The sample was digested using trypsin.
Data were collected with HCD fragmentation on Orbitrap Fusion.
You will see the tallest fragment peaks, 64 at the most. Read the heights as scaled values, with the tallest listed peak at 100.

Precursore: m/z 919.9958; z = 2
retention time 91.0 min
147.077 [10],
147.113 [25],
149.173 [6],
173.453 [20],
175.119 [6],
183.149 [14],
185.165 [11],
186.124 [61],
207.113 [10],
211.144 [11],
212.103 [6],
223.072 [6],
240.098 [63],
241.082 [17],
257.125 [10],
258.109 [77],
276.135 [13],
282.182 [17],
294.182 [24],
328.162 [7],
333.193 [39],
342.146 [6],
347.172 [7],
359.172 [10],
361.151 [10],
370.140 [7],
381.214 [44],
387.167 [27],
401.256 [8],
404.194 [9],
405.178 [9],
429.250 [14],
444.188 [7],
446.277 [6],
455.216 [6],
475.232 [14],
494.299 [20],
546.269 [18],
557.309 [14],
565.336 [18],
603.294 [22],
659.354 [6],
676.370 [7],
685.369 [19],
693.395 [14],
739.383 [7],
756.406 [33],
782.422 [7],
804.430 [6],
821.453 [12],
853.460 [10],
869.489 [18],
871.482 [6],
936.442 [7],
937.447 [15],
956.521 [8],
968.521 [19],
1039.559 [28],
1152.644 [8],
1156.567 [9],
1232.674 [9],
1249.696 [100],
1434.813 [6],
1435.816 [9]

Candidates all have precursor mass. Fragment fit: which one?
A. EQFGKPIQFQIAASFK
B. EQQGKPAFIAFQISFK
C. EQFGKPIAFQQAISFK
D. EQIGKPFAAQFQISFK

Candidate C. Matched b and y ions stand at 9 for A, 6 for B, 14 for C and 8 for D.

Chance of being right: 99%
Peak labels:
y1	147.11
int. PI-28	183.15
int. GK	186.12
int. PI	211.14
b2-18	240.10
b2-17	241.08
int. QQ	257.13
b2	258.11
int. QF	276.14
int. PIA	282.18
y2	294.18
int. QQA	328.16
int. FGK	333.19
int. AFQ	347.17
y3	381.21
b3-18	387.17
int. FQQ	404.19
b3	405.18
int. PIAF	429.25
b4-18	444.19
int. AFQQ	475.23
y4	494.30
int. PIAFQ	557.31
y5	565.34
y6-17	676.37
int. PIAFQQ	685.37
y6	693.40
b7-18	782.42
y7-17	804.43
y7	821.45
b8-18	853.46
y8	968.52
y9	1039.56
y10	1152.64
y11-17	1232.67
y11	1249.70
y13	1434.81
y13 13C	1435.82